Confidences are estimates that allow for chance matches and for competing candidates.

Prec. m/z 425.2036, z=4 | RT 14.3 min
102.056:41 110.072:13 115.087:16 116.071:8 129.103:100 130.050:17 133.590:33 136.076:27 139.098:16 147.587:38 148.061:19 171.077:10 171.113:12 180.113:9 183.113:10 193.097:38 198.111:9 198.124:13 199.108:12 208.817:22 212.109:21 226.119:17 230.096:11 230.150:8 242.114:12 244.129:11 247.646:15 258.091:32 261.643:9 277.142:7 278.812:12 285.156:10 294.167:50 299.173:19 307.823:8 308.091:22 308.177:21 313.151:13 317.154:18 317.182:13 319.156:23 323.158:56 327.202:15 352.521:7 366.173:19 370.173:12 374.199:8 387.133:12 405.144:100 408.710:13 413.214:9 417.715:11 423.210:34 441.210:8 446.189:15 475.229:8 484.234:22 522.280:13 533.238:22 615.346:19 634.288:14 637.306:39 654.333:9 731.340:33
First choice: RHEVDKSDPTKPC[+57.0215]E
How sure: confident
Mods: carbamidomethylation on C13
Calculated mass: 1696.7839 Da
Error: +0.8 ppm
Bonds covered: 10 of 13
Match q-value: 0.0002
Protein match: Uncharacterized protein (BOX15_Mlig017599g1, A0A267EEH9)
Protein positions: 151-164
Species: Macrostomum lignano
Precursor neutral mass: 1696.785 Da
Order not shown by the fragments: R1-H2, K6-D8
Assigned peaks:
102.056 41 imm(E)
110.072 13 imm(H)
115.087 16 unknown
116.071 8 unknown
129.103 100 unknown
130.050 17 y1-H2O+
133.590 33 unknown
136.076 27 unknown
139.098 16 unknown
147.587 38 b2++
148.061 19 y1+
171.077 10 unknown
171.113 12 int. PT-CO
180.113 9 unknown
183.113 10 unknown
193.097 38 unknown
198.111 9 unknown
198.124 13 unknown
199.108 12 int. PT
208.817 22 unknown
212.109 21 b3++
226.119 17 unknown
230.096 11 int. PC[+57.0215]-CO
230.150 8 int. TK
242.114 12 unknown
244.129 11 int. DK
247.646 15 unknown
258.091 32 int. PC[+57.0215]
261.643 9 b4++
277.142 7 b2-NH3+
278.812 12 unknown
285.156 10 unknown
294.167 50 b2+
299.173 19 unknown
307.823 8 unknown
308.091 22 y2+
308.177 21 unknown
313.151 13 unknown
317.154 18 unknown
317.182 13 unknown
319.156 23 b5++
323.158 56 b8+++
327.202 15 int. PTK
352.521 7 unknown
366.173 19 y6++
370.173 12 unknown
374.199 8 b6-H2O++
387.133 12 y3-H2O+
405.144 100 y3+
408.710 13 unknown
413.214 9 unknown
417.715 11 b7-H2O++
423.210 34 b3+
441.210 8 unknown
446.189 15 int. DKSD
475.229 8 b8-H2O++
484.234 22 b8++
522.280 13 b4+
533.238 22 y4+
615.346 19 unknown
634.288 14 y5+
637.306 39 b5+
654.333 9 unknown
731.340 33 y6+

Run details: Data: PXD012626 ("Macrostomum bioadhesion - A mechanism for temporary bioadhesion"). Species sampled: Macrostomum lignano. Sample details: strain: DV1; material: tail tissue; extract: deglycosylated. Enzyme: trypsin. For these measurements the instrument was Q Exactive and fragmentation was done by HCD.